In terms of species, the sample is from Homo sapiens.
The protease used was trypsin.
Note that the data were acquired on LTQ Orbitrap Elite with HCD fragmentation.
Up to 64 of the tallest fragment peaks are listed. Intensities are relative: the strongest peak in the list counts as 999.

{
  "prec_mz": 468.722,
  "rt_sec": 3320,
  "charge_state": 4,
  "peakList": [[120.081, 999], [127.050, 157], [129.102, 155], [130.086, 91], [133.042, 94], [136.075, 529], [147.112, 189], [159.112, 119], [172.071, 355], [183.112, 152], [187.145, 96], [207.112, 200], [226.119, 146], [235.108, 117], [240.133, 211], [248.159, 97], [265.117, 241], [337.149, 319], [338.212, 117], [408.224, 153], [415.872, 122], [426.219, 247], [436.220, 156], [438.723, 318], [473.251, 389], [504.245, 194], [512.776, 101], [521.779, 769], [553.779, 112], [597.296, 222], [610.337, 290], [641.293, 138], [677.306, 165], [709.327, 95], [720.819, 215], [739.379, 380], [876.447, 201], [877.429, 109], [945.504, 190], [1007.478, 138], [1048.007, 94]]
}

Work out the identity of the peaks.
426.219 [y3 +HNR] | 610.337 [y5 +AL] | 739.379 [y6 +E] | 876.447 [y7 +H] | 438.723 [y7++] | 1007.478 [y8 +M] | 504.245 [y8++] | 553.779 [y9++ +V] | 597.296 [y10++ +S] | 677.306 [y11++ +C(cam)] | 720.819 [y12++ +S] | 172.071 [b2 +GN] | 207.112 [int. FS-CO] | 235.108 [int. FS] | 120.081 [immonium F] | 133.042 [immonium C(cam)]

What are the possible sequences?
GNIFSC(cam)SVMHEALHNR
Assignment confidence: very high
Could also be: -

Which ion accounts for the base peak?
The identity of the m/z 120.081 peak is immonium F: the immonium ion of phenylalanine.